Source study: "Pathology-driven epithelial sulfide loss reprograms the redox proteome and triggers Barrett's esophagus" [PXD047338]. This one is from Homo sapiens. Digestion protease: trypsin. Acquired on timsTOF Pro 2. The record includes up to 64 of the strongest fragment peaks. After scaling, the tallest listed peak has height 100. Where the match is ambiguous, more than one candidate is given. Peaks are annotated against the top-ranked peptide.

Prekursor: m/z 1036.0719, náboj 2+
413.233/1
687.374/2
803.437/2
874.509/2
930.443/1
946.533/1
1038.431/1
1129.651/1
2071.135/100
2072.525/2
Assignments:
m/z 874.509: y9
m/z 1129.651: y12
m/z 2071.135: precursor
Top candidate: SKLEDIANAALAASAVTQVAK
Match confidence: 0.60
Precursor neutral mass: 2070.129 Da